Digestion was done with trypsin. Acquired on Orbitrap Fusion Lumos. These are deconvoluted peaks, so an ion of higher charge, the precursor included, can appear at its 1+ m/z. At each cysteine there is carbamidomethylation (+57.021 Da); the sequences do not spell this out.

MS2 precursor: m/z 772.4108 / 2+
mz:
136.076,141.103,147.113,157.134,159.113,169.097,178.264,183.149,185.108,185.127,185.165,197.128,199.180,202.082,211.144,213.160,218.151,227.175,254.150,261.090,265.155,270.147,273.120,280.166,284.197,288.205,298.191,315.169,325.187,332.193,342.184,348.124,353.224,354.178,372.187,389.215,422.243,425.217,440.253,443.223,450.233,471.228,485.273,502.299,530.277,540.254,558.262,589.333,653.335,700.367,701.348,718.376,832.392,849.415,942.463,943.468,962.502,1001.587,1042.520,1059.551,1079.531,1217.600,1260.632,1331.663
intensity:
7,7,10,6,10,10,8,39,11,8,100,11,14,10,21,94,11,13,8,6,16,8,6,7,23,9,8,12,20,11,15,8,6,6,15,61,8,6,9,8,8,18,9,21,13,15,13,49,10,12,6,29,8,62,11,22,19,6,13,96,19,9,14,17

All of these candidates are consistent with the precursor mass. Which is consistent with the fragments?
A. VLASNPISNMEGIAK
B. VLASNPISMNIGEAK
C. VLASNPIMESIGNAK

Select C (VLASNPIMESIGNAK).

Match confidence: 99%
Fragment assignments:
185.165,a2
1059.551,y10
213.160,b2
849.415,y8
389.215,y4
589.333,y6
183.149,PI-28 internal
718.376,y7
284.197,b3
211.144,PI internal
502.299,y5
325.187,NPI internal
962.502,y9
471.228,PIME internal
1331.663,y13
372.187,y4-17
342.184,PIM internal
1260.632,y12
558.262,PIMES internal
530.277,y10^2
1042.520,b10
700.367,y7-18
315.169,y3-17
218.151,y2
332.193,y3
202.082,SN internal
147.113,y1
485.273,b5
185.127,LA internal
348.124,MES internal
832.392,y8-17
157.134,LA-28 internal
261.090,ME internal
701.348,y7-17
273.120,ASN internal